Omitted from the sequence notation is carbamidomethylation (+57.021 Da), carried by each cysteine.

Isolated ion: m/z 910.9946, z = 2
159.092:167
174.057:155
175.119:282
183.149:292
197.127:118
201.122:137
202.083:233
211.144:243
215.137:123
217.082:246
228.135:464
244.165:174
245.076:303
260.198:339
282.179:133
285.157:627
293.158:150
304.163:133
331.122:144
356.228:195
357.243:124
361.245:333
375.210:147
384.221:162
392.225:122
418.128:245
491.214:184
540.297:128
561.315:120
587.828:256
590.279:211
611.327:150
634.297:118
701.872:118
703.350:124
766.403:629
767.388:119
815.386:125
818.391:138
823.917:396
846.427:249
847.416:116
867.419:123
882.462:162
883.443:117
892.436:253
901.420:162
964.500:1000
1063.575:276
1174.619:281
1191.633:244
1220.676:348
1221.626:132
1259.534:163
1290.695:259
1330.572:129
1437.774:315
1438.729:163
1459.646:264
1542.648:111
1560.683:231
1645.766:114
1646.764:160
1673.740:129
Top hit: VQGVFVQVPTYEVLDK, probability 98%
Modified residues: none
Error: +1.5 ppm
Backbone bonds with an ion: 8 of 15
Annotated peaks: y8 = 964.500, y6 = 766.403, b3 = 285.157, b2 = 228.135, y12 = 1437.774, y10-17 = 1174.619, y9 = 1063.575, y11 = 1290.695, y10 = 1191.633, a4 = 356.228, internal PTYE = 491.214, b4 = 384.221

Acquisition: Species: Bombyx mori. Experimental condition: material: whole animal; time: pupa, day 3 post-pupation; stage: pupa. The proteins underwent trypsin digestion. How were the spectra acquired? On Orbitrap Exploris 480, using HCD.